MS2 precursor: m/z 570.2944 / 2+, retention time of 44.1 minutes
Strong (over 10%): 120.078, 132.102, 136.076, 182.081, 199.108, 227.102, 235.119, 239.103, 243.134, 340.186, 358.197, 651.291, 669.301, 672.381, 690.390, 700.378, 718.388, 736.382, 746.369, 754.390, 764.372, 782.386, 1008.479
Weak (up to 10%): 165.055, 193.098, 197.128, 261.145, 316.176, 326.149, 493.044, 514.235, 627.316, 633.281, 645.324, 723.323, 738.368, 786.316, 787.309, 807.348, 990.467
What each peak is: 132.102 is y1 +L | 261.145 is y2 +E | 358.197 is y3 +P | 235.119 is b2 +HP | 669.301 is b6 | 782.386 is b7 +L | 1008.479 is b9 +PE | 243.134 is y2-H2O | 340.186 is y3-H2O | 316.176 is b3-H2O | 651.291 is b6-H2O | 326.149 is b6-H2O²⁺ | 718.388 is b7-CH4SO | 764.372 is b7-H2O | 990.467 is b9-H2O | 754.390 is a7 | 197.128 is internal-PV | 199.108 is internal-PE-CO | 227.102 is internal-PE | 645.324 is internal-PVM[Oxidation]STL
Rank 1: HPVM[Oxidation]STLPEL
Estimated probability: 0.99
Mods: oxidation on M4
Theoretical neutral mass: 1138.5692 Da
Error: +4.4 ppm
Explained intensity: 73%
Bonds covered: 5 of 9
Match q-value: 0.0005
Protein match: LIM domain-containing protein 1 (LIMD1, Q9UGP4)
Protein positions: 390-399
Organism: Homo sapiens

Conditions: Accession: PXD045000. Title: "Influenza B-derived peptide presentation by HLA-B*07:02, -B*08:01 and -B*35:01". Taxon: Homo sapiens. The sample: strain: C1R.B*35:01; material: B-lymphoblastoid cells; genotype: transfected with HLA-B*35:01; treatment: uninfected; extract: HLA class I peptides immunopurified with W6/32 antibody; fraction: pool 4. A protease was not used on the sample before the peptides were measured. Instrument: Q Exactive.